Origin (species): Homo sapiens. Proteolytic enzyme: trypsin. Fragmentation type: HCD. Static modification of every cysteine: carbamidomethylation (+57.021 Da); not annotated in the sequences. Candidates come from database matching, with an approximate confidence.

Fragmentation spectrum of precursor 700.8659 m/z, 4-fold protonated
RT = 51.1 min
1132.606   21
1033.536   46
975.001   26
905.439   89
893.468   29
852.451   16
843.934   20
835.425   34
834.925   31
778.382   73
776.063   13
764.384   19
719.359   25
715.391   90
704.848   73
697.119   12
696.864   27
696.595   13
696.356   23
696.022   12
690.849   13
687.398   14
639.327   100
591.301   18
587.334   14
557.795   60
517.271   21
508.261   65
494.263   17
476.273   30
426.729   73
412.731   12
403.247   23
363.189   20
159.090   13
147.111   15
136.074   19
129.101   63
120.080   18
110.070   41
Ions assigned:
147.111 y1
363.189 y3
476.273 y4
591.301 y5
719.359 y6
905.439 y7
1033.536 y8
517.271 y8(2+)
1132.606 y9
843.934 y13(2+)
893.468 y14(2+)
975.001 y15(2+)
696.022 y16(3+)
403.247 b3
587.334 b5
715.391 b6
852.451 b7
426.729 b7(2+)
508.261 b8(2+)
557.795 b9(2+)
639.327 b10(2+)
704.848 b11(2+)
778.382 b12(2+)
834.925 b13(2+)
129.101 y1-H2O
835.425 b7-NH3
687.398 a6
696.356 parent-H2O(4+)
110.070 Imm-H
120.080 Imm-F
136.074 Imm-Y
159.090 Imm-W
Proposed peptide: RFVPSQHYVYMFLVKWQDLSEK 0.99
Mods: none | Error: +4.9 ppm | Share of listed intensity explained: 91% | Backbone bonds with an ion: 17 of 21 | Residues whose order the peaks leave open: R1-V3, P4-S5, S20-E21